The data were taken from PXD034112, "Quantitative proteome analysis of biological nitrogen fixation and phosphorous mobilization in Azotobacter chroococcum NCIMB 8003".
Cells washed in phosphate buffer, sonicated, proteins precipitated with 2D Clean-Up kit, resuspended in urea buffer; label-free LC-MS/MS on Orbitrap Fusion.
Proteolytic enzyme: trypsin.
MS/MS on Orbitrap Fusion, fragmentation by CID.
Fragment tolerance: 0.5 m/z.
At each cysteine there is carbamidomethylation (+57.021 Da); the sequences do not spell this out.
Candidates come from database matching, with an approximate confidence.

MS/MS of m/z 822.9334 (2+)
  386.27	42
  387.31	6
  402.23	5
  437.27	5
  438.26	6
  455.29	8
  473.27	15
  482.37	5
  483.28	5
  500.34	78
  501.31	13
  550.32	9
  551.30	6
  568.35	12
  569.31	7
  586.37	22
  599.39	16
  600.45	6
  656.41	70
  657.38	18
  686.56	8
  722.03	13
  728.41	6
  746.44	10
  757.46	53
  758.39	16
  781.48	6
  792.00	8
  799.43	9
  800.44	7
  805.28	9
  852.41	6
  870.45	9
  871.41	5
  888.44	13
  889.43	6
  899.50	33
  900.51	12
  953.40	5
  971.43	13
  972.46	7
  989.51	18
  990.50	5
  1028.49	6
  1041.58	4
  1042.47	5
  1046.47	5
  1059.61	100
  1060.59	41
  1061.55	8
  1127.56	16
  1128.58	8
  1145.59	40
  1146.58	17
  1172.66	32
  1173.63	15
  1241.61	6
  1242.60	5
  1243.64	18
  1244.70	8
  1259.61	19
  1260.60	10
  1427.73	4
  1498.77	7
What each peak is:
386.27,y4
500.34,y5 +N
599.39,y6 +V
656.41,y7 +G
757.46,y8 +T
899.50,y10 +AA
1059.61,y11 +C
1172.66,y12 +I
1243.64,y13 +A
686.56,y14++ +Q
722.03,y15++ +A
402.23,b4
473.27,b5 +A
586.37,b6 +I
746.44,b7 +C
888.44,b9 +AA
989.51,b10 +T
1046.47,b11 +G
1145.59,b12 +V
1259.61,b13 +N
1427.73,b15 +PA
1498.77,b16 +A
482.37,y5-H2O
483.28,y5-NH3
1041.58,y11-H2O
1042.47,y11-NH3
455.29,b5-H2O
568.35,b6-H2O
728.41,b7-H2O
799.43,b8-H2O
870.45,b9-H2O
971.43,b10-H2O
1028.49,b11-H2O
1127.56,b12-H2O
1241.61,b13-H2O
387.31,y4 iso1
501.31,y5 iso1
600.45,y6 iso1
657.38,y7 iso1
758.39,y8 iso1
889.43,b9 iso1
900.51,y10 iso1
990.50,b10 iso1
1060.59,y11 iso1
1146.58,b12 iso1
1173.63,y12 iso1
1244.70,y13 iso1
1260.60,b13 iso1
Peptide matches: {"TTAQAICAATGVNPAAK": "99%"}
Modified residues: only the fixed ones
Theoretical neutral mass: 1643.8301 Da
Precursor error: +13.5 ppm
Matched intensity: 89%
Bond coverage: 13 of 16
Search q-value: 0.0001
Stretches of unproven order: P14-A15